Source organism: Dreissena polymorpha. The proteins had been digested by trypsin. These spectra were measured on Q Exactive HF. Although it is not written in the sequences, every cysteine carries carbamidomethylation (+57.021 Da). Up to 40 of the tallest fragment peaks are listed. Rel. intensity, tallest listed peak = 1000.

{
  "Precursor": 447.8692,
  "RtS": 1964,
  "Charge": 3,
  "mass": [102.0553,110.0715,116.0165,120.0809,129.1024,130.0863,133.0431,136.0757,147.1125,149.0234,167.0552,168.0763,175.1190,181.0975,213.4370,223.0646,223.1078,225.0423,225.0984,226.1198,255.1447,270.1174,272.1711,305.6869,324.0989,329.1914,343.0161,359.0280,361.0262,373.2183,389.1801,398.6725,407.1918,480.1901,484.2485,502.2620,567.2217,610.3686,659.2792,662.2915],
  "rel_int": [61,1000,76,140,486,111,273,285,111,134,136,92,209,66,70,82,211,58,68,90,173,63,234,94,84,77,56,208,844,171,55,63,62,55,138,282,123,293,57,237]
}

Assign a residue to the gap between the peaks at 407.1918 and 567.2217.
The gap comes to 160.0299. The residue that fits is cysteine (C) with carbamidomethylation, residue mass 160.0306.

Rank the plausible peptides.
DKYCLCETPR
Conf.: 99%
Other contenders: nothing close

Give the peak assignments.
102.0553: imm E; 133.0431: imm C(cam); 136.0757: imm Y; 175.1190: y1; 226.1198: b2-H2O; 255.1447: y2-NH3; 272.1711: y2; 373.2183: y3; 389.1801: b3-H2O; 407.1918: b3; 484.2485: y4-H2O; 502.2620: y4; 567.2217: b4; 662.2915: y5

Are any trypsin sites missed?
1 missed, following K2.

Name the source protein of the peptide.
Uncharacterized protein (DPMN_124594, A0A9D4GTP5), residues 219 to 228; number of other genes with the same peptide: 2.

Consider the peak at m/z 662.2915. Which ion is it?
The annotation at m/z 662.2915 is y5, which stands for the last 5 residues (CETPR), charge 1+.

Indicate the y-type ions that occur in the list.
y1, y2, y3, y4 and y5.